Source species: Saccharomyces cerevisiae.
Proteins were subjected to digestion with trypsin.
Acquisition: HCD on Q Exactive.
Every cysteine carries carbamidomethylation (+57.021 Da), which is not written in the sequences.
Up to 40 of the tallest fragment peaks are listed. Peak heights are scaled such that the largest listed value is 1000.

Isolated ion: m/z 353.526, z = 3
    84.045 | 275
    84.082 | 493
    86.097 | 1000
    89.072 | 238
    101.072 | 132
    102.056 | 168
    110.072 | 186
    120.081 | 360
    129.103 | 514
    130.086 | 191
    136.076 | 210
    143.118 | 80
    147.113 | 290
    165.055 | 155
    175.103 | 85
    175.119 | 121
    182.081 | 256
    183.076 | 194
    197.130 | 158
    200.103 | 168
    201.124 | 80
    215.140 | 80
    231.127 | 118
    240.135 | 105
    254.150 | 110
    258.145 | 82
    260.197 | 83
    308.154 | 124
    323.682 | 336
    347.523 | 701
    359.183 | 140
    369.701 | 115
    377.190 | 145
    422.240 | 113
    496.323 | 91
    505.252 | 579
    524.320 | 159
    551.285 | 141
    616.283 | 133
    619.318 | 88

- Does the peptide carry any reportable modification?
  The answer is no.

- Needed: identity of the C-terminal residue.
  Lysine (K).

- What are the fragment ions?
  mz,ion
147.113,y1 +K
422.240,y3 +FQ
551.285,y4 +E
258.145,b2 +EK
129.103,y1-18
130.086,y1-17
323.682,y5-18^2
240.135,b2-18
377.190,b3-18
619.318,b5-18
102.056,a1
347.523,p-18^3
84.045,E-18 immonium
84.082,K-17 immonium
86.097,L/I immonium
101.072,Q immonium
110.072,H immonium
120.081,F immonium

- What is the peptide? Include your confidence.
  EKHIEFQK, probability 99%

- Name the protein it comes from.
  Adenosylhomocysteinase (SAH1, P39954), residues 385 to 392.